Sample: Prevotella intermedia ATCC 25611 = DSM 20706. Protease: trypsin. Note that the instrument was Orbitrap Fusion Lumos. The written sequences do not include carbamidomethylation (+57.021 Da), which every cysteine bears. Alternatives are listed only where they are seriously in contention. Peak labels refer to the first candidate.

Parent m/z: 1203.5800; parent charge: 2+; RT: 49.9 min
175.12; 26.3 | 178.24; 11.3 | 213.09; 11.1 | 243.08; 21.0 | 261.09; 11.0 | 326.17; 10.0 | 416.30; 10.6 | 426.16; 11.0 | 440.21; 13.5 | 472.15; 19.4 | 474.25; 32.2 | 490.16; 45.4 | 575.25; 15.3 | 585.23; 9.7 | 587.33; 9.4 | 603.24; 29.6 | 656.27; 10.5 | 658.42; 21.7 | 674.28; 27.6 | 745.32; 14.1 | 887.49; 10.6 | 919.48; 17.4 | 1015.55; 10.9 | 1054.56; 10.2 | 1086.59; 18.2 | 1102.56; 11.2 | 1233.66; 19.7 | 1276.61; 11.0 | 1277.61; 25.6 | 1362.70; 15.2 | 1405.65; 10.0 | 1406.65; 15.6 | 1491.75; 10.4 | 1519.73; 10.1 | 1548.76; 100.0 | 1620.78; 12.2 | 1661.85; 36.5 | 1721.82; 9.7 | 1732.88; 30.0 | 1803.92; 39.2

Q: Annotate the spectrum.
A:
ion	m/z
y1+	175.12
y3+	416.30
y5+	658.42
y7+	887.49
y8+	1015.55
y9+	1086.59
y10+	1233.66
y11+	1362.70
y12+	1491.75
y13+	1548.76
y14+	1661.85
y15+	1732.88
y16+	1803.92
b2+	261.09
b4+	490.16
b5+	603.24
b6+	674.28
b7+	745.32
b2-H2O+	243.08
b4-CH4SO+	426.16
b4-H2O+	472.15
b5-H2O+	585.23
b6-H2O+	656.27
a5+	575.25

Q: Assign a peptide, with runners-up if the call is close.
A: [Acetyl]-AM[Oxidation]NDIAAIGEEFAQNDIELKR
Reliability: highly likely

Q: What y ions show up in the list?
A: y1, y3, y5, y7, y8, y9, y10, y11, y12, y13, y14, y15 and y16.

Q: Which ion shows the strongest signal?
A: For m/z 1548.76, the assignment is y13+: the last 13 residues (GEEFAQNDIELKR), charge 1+.

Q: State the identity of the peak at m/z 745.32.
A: m/z: 745.32 | Ion: b7+ | Description: the first 7 residues (AMNDIAA), charge 1+